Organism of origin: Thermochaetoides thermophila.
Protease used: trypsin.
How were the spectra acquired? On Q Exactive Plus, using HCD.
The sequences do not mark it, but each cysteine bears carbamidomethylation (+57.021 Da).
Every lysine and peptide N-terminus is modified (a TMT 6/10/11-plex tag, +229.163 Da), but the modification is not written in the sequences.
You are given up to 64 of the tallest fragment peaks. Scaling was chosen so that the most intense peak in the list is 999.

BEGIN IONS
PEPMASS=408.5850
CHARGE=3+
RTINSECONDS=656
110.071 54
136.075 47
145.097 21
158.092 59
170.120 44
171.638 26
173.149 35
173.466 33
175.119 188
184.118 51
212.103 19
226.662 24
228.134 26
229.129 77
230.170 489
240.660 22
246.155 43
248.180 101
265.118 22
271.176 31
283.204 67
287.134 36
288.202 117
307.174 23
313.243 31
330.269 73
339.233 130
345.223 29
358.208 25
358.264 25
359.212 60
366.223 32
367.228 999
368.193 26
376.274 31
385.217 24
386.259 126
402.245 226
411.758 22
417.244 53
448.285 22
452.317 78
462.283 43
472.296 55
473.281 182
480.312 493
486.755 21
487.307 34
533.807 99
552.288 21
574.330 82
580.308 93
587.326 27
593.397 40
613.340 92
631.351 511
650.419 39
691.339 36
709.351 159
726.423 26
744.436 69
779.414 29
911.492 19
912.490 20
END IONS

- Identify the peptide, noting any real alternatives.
  HIIGTAGVAR
Confidence: 99%
Alternative assignments: none

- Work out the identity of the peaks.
  imm. H = 110.071, y1-17 = 158.092, y1 = 175.119, b1^2+ = 184.118, internal AGV = 228.134, y2-17 = 229.129, whole tag = 230.170, b2^2+ = 240.660, y2 = 246.155, internal GTAG = 287.134, y7-18^2+ = 307.174, a1 = 339.233, y3 = 345.223, b1 = 367.228, y4-17 = 385.217, y4 = 402.245, b6^2+ = 411.758, a2 = 452.317, y5 = 473.281, b2 = 480.312, y6 = 574.330, b3 = 593.397, y7-18 = 613.340, y7 = 631.351, b4 = 650.419, y8-18 = 726.423, y8 = 744.436

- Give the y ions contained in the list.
  y1, y2, y3, y4, y5, y6, y7 and y8.

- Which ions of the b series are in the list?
  b1, b2, b3, b4 and b6.

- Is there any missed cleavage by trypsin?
  None.